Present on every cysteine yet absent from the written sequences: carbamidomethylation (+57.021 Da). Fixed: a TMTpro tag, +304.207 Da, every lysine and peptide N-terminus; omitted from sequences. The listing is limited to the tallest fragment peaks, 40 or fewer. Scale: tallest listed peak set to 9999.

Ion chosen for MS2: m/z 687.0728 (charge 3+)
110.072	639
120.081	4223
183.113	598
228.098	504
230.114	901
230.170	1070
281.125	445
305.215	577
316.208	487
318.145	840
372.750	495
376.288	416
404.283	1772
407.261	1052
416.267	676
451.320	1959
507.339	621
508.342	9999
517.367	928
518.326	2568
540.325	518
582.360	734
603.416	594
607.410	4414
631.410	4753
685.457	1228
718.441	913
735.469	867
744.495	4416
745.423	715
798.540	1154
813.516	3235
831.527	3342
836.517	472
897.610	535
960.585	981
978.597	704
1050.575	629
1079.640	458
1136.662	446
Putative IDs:
* VNLLSFTGSTQVGK	confident, 99%
Monoisotopic mass: 2058.1970 Da | Precursor mass error: -0.2 ppm | Cleavages seen: 13 of 13 | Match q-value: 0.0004 | Protein match: Alpha-aminoadipic semialdehyde dehydrogenase (ALDH7A1, P49419) | Protein positions: 267-280 | Taxon: Homo sapiens | Order not shown by the fragments: none
Peak annotations: F immonium 120.081; int TQ 230.114; intact tag 305.215; a1 376.288; b1 404.283; y1 451.320; y2 508.342; b2 518.326; a3 603.416; y3 607.410; b3 631.410; y4-NH3 718.441; y4 735.469; b4 744.495; b5-H2O 813.516; b5 831.527; y5 836.517; b6-H2O 960.585; b6 978.597; b7 1079.640; b8 1136.662
Probably co-isolated: VLPALVIPAHYMK [z=3] - b2 517.367; y2 582.360; b4 685.457; y3 745.423; b5 798.540; b6 897.610; y6 1050.575

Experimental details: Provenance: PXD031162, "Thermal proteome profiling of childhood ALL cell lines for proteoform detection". Species of origin: Homo sapiens. Cells heated 3 min at 8 temperatures (41–63 °C), freeze-thaw lysis, soluble fraction digested with Lys-C/trypsin, TMTpro 16-plex labeled (two cell lines per set), HiRIEF fractionation (pI 3-10), nanoLC C18 on Q Exactive HF, DDA top5 HCD. Sample conditions: material: cells; health: childhood B cell precursor acute lymphoblastic leukemia; extract: soluble protein after heat treatment; fraction: 56. Proteins were proteolysed with trypsin. These are HCD spectra acquired on Q Exactive HF.